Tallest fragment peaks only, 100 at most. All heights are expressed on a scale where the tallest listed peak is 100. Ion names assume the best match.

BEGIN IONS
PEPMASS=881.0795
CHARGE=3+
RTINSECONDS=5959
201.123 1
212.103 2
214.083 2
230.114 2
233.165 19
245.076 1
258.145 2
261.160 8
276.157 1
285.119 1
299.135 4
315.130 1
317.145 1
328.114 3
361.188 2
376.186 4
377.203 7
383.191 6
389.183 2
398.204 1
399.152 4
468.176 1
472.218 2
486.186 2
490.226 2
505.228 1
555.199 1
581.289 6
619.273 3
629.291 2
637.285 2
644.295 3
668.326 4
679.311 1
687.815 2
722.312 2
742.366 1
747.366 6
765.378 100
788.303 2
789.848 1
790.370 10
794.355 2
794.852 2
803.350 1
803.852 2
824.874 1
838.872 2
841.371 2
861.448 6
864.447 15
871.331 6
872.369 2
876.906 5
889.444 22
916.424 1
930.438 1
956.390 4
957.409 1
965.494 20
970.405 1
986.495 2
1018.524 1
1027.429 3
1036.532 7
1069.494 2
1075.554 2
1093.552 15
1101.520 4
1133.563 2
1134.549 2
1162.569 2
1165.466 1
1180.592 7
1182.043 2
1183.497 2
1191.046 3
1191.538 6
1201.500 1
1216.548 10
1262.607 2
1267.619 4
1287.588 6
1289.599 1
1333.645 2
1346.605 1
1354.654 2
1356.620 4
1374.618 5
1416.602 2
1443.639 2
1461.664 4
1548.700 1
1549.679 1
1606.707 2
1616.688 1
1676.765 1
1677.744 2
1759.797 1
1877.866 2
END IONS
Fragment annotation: y2+ 276.157; y3+ 377.203; y5+ 581.289; y6+ 668.326; y7+ 765.378; y7++ 383.191; y8+ 864.447; y9+ 965.494; y10+ 1036.532; y11+ 1093.552; y12+ 1180.592; y13+ 1267.619; y14+ 1354.654; y18++ 876.906; y23++ 1191.046; b2+ 261.160; b3+ 376.186; b4+ 505.228; b6+ 790.370; b7+ 889.444; b8+ 986.495; b9+ 1101.520; b10+ 1216.548; b11+ 1287.588; b11++ 644.295; b12+ 1374.618; b12++ 687.815; b13+ 1461.664; b14+ 1548.700; b15++ 803.350; b16++ 838.872; y2-H2O+ 258.145; y7-H2O+ 747.366; y10-H2O+ 1018.524; y11-H2O+ 1075.554; y12-H2O+ 1162.569; y23-H2O++ 1182.043; b12-H2O+ 1356.620; b13-H2O+ 1443.639; b15-H2O++ 794.355; b15-NH3++ 794.852; b17-H2O+ 1759.797; a2+ 233.165; a7+ 861.448; internal TV 201.123; internal GAT-H2O 212.103; internal GAT 230.114; internal DE 245.076; internal SGAT 317.145; internal PN[Deamidated]D 328.114; internal PSGF 389.183; internal PN[Deamidated]DA 399.152; internal PN[Deamidated]DAS 486.186; internal PSGFTE 619.273; b15++ isotope 803.852; y23++ isotope 1191.538
Rank 1: FLDEERVPN[Deamidated]DASSSGATVPSGFTEK (very strong)
Modifications: deamidation on N9
Molecular formula: C113H173N29O44
Mass error: -0.9 ppm
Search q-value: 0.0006

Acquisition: Species sampled: Arabidopsis thaliana. Sample details: material: seedlings; time: 8 days growth, 6 h biotin labelling; medium: liquid medium; extract: streptavidin-purified biotinylated proteins, on-bead trypsin digest. Enzyme used for proteolysis: trypsin. Instrument: Q Exactive Plus.